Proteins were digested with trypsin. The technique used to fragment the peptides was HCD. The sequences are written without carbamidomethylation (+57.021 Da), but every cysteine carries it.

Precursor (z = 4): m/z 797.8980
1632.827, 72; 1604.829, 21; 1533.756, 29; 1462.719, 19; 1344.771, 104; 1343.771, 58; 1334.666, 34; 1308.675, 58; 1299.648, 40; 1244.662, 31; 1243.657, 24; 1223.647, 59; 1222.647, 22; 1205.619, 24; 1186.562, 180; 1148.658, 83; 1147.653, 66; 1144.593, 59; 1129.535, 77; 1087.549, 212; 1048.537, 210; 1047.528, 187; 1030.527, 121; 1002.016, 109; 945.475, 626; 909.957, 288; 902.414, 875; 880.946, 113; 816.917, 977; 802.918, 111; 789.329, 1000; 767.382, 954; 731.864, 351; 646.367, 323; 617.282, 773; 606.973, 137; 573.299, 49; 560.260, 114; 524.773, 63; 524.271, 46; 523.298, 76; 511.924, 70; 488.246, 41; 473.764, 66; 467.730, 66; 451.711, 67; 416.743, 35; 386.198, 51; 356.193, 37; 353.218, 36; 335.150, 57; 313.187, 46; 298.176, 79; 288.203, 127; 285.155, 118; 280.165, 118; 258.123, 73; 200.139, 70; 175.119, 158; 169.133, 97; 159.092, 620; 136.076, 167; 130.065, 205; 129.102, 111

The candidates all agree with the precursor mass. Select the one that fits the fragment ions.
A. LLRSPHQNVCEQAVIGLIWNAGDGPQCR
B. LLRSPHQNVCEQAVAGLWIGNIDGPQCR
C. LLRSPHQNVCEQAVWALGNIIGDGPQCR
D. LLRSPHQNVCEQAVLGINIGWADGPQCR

LLRSPHQNVCEQAVWALGNIIGDGPQCR, listed as C. Looking at matched b and y ions, we get 18 for A, 20 for B, 29 for C and 17 for D.

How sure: 0.99
Peak identities:
y7 789.329
b14++ 816.917
b13++ 767.382
y8 902.414
y5 617.282
b16++ 945.475
immonium W 159.092
b12++ 731.864
b15++ 909.957
b19++ 1087.549
y11 1186.562
y1 175.119
b15+++ 606.973
b18++ 1030.527
LGN internal 285.155
y4 560.260
b17++ 1002.016
y10 1129.535
b9++ 523.298
WA internal 258.123
b14 1632.827
b13+++ 511.924
y8++ 451.711
b8++ 473.764
y2 335.150
b12+++ 488.246
y12 1299.648
ALGN internal 356.193
b7++ 416.743
b11 1334.666
b13 1533.756
b10 1205.619
a14 1604.829
b12 1462.719